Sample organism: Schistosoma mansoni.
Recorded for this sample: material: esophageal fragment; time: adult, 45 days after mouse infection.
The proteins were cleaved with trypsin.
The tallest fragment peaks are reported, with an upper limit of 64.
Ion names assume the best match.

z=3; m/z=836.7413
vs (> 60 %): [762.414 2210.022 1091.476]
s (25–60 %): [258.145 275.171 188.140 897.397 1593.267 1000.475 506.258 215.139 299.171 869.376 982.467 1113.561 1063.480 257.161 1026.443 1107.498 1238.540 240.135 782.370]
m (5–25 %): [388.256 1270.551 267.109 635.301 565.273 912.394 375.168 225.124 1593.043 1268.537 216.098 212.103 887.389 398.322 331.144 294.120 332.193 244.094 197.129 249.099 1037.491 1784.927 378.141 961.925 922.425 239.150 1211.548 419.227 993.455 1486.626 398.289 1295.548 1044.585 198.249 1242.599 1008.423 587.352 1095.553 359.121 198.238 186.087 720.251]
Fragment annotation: 275.171 y2 +QK; 388.256 y3 +L; 587.352 y5 +QA; 2210.022 y19; 299.171 b2 +[+57.0215]-IQ; 565.273 b4 +HE; 922.425 b7 +IED; 993.455 b8 +A; 257.161 y2-H2O; 258.145 y2-NH3
Proposed peptides:
1. [+57.0215]-IQHEIEDAEERADQAEQALQK: 0.30
2. IQH[+57.0215]EIEDAEERADQAEQALQK: 0.05
3. something unlisted: 0.65